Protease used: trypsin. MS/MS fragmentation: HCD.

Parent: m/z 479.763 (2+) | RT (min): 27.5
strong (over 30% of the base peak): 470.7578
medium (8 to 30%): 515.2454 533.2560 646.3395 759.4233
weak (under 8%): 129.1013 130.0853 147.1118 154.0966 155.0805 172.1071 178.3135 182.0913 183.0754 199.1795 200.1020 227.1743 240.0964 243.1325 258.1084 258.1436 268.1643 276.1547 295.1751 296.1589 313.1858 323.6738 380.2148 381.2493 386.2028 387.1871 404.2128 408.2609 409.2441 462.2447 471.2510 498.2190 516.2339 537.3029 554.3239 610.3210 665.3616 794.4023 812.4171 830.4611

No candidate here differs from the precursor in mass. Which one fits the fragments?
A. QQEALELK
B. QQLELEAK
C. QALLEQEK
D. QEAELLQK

Option C, QALLEQEK.

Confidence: 99%
Peak labels: y1-H2O (129.1013), y1-NH3 (130.0853), y1 (147.1118), a2 (172.1071), b2-H2O (182.0913), b2-NH3 (183.0754), int LL-CO (199.1795), b2 (200.1020), int LL (227.1743), int EQ-H2O (240.0964), int LE (243.1325), int EQ (258.1084), y2-H2O (258.1436), y2 (276.1547), b3-H2O (295.1751), b3-NH3 (296.1589), b3 (313.1858), y5^2+ (323.6738), y6^2+ (380.2148), y3-H2O (386.2028), y3-NH3 (387.1871), y3 (404.2128), b4-H2O (408.2609), b4-NH3 (409.2441), precursor-H2O^2+ (470.7578), precursor-NH3^2+ (471.2510), y4-H2O (515.2454), y4-NH3 (516.2339), y4 (533.2560), b5-H2O (537.3029), y5 (646.3395), b6-H2O (665.3616), y6 (759.4233), b7-H2O (794.4023), b7 (812.4171), y7 (830.4611)